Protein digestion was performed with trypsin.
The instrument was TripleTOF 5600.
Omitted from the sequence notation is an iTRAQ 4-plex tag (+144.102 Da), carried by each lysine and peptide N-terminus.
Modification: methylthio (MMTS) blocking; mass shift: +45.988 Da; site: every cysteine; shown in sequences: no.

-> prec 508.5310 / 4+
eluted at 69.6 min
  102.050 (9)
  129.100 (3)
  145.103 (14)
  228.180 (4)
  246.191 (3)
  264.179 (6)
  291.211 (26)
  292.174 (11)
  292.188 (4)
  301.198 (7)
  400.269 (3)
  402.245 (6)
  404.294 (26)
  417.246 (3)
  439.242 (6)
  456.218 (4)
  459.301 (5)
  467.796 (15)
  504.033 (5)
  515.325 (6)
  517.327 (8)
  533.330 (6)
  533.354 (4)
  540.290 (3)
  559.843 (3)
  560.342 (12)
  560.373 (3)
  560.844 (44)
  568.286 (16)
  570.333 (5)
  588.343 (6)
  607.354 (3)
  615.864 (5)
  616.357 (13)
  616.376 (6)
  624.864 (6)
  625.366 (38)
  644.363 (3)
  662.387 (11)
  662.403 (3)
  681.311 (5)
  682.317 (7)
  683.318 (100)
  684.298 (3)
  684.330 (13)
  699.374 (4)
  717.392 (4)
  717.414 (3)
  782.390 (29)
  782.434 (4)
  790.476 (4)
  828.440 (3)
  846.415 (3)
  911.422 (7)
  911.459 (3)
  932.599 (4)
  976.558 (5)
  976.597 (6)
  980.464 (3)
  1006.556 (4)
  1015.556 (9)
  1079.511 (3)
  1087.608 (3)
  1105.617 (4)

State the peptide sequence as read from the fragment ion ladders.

With m/z 508.5310 and charge 4+, the precursor has a neutral mass of 2030.095 Da.

y series, read from the C-terminus, beginning at water plus a proton (19.018):
y1 291.211: +272.193 = K(+144.10)
y2 404.294: +113.083 = L/I
y4 662.387: +258.093 = a gap consistent with E + E
From the last y ion to the intact peptide (MH+): 1368.72 = a gap (residues unknown)

Series: b; read from: N-terminus; start: a proton (1.007):
b1 292.174: +291.167 = F with the terminal +144.10
b2 439.242: +147.068 = F
b3 568.286: +129.044 = E
b4 683.318: +115.032 = D
b5 782.390: +99.072 = V
b6 911.422: +129.032 = E

b 911.422 plus y 662.387 differs from the neutral mass plus two protons by 458.30 = a gap (residues unknown)

Result: FFEDVE[458.30 Da][258.093 Da]LK, incomplete where a mass is shown. Leu and Ile weigh the same, so both are written L.

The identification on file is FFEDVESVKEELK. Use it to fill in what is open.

The gap of 458.30 is SVK(itraq4), calculated 458.297.
The gap of 258.093 is EE, calculated 258.085.
The whole peptide comes to 2030.094 Da, against 2030.095 measured.

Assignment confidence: 0.99
Identified fragments: y1 291.21, y2 404.29, y4 662.39, y5²⁺ 467.80, y6²⁺ 517.33, y7²⁺ 560.84, y8²⁺ 625.37, y8³⁺ 417.25, b1 292.17, b2 439.24, b3 568.29, b4 683.32, b5 782.39, b6 911.42, y3-H2O 515.33, y4-H2O 644.36, y8-H2O²⁺ 616.36, b7-H2O 980.46, b8-H2O 1079.51, a1 264.18, a3 540.29, precursor-H2O⁴⁺ 504.03, internal-KE 402.25, internal-SVK 459.30, internal-ESVK 588.34